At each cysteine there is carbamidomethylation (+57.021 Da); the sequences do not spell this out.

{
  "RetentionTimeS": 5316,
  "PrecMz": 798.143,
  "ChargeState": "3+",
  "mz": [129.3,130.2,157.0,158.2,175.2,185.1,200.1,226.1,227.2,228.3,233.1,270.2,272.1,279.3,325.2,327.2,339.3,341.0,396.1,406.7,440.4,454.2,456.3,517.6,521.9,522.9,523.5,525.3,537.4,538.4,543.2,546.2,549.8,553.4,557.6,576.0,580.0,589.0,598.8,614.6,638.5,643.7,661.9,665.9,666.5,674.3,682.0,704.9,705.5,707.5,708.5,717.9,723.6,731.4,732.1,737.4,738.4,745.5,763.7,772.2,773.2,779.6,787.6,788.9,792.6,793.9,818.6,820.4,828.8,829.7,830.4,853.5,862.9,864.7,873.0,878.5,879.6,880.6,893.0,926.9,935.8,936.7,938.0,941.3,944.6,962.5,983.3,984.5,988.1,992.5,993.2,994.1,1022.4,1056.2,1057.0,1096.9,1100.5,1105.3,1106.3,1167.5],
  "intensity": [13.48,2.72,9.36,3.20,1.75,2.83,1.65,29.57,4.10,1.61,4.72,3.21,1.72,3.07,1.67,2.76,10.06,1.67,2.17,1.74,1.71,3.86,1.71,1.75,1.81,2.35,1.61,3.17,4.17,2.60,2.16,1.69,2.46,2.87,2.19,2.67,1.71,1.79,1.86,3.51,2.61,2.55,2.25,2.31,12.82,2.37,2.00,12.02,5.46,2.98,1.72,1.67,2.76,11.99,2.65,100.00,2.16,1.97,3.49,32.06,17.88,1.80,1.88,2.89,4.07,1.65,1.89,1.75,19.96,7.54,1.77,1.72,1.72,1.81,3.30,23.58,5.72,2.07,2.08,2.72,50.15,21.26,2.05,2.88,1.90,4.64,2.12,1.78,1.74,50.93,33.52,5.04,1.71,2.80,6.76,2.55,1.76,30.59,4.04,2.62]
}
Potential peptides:
1. AIPKIDVLPVQGINVYDILRR - high, 99%
Mods: none
Molecular formula: C110H186N30O29
Theoretical neutral mass: 2391.4002 Da
Intensity explained: 45%
Cleavages seen: 9 of 20
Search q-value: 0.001
Protein: Large ribosomal subunit protein uL4 (rplD, A9W4Q2)
Protein positions: 168-188
Organism: Methylorubrum extorquens
Stretches of unproven order: A1-I2, V10-D17, I18-R21
Assignments: 157.0 -> a2 or y1-H2O | 185.1 -> b2 | 557.6 -> y4 | 638.5 -> b6 | 704.9 -> y18+++ | 723.6 -> y12++ | 737.4 -> b7 | 738.4 -> b7 iso1 | 772.2 -> y13++ | 828.8 -> y14++ | 878.5 -> y15++ | 935.8 -> y16++ | 992.5 -> y17++ | 1056.2 -> y18++

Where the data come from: The sample material stems from Methylorubrum extorquens PA1. Sample conditions: strain: PA1; material: bacterial cells. Digestion was done with trypsin. Peptides were fragmented with HCD and the spectra were recorded on Orbitrap Fusion. Expect fragment mass errors of up to 0.5 m/z.